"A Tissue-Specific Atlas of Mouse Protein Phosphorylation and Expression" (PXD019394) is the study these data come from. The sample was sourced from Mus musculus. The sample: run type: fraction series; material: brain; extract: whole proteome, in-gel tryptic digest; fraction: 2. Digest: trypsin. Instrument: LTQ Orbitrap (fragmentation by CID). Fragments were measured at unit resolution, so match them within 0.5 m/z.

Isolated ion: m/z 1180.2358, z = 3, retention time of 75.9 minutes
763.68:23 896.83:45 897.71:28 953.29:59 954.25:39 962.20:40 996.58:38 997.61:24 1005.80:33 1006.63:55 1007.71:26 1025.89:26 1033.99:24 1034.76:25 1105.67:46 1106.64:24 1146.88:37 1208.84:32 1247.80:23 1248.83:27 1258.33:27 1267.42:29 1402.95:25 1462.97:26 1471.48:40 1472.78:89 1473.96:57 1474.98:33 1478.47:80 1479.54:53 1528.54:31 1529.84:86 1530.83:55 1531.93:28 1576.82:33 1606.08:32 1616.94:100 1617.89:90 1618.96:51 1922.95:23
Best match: C[+57.0215]PAGVVPAC[+71.0371]HNSEDTVTISGPQAAVNEFVEQLK - 30%
Fragment annotation: 763.68: y_6; 962.20: b_18^2+; 996.58: b_19-H2O^2+; 1005.80: b_19^2+; 1006.63: y_8; 1007.71: y_8 13C; 1033.99: b_20^2+; 1105.67: y_9; 1106.64: y_9 13C; 1146.88: b_22^2+; 1208.84: b_24-H2O^2+; 1247.80: y_11; 1258.33: b_25-H2O^2+; 1267.42: b_25^2+; 1472.78: y_13; 1473.96: y_13 13C; 1478.47: y_27^2+; 1529.84: y_14; 1530.83: y_14 13C; 1606.08: y_30^2+; 1616.94: y_15; 1617.89: y_15 13C; 1922.95: b_18